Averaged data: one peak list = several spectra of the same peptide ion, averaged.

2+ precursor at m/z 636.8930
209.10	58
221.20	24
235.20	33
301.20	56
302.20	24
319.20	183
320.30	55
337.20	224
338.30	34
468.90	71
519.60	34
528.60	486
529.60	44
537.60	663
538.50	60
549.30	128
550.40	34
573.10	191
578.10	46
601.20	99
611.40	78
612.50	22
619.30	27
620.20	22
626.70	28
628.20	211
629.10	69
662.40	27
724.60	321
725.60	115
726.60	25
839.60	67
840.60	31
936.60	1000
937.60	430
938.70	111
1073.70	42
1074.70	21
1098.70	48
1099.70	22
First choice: KAHPDLPILIR (99%)
Chemical formula: C59H101N17O14
Monoisotopic mass: 1271.7714 Da
Explained intensity: 84%
Stretches of unproven order: P7-I10
Assignments:
209.10	58 "?"
221.20	24 "?"
235.20	33 "?"
301.20	56 "?"
302.20	24 "?"
319.20	183 "b(3)-H2O"
320.30	55 "?"
337.20	224 "b(3)"
338.30	34 "?"
468.90	71 "y(8)^2+"
519.60	34 "?"
528.60	486 "y(9)-H2O^2+"
529.60	44 "?"
537.60	663 "y(9)^2+"
538.50	60 "?"
549.30	128 "b(5)"
550.40	34 "b(5) isotope"
573.10	191 "y(10)^2+"
578.10	46 "?"
601.20	99 "?"
611.40	78 "y(5)"
612.50	22 "y(5) isotope"
619.30	27 "?"
620.20	22 "?"
626.70	28 "?"
628.20	211 "p-H2O^2+"
629.10	69 "?"
662.40	27 "b(6)"
724.60	321 "y(6)"
725.60	115 "y(6) isotope"
726.60	25 "?"
839.60	67 "y(7)"
840.60	31 "y(7) isotope"
936.60	1000 "y(8)"
937.60	430 "y(8) isotope"
938.70	111 "?"
1073.70	42 "y(9)"
1074.70	21 "y(9) isotope"
1098.70	48 "b(10)"
1099.70	22 "b(10) isotope"

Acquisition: The biological source of the sample is Rattus norvegicus. Fragmentation by CID. Fragment m/z values are accurate only to about 0.5.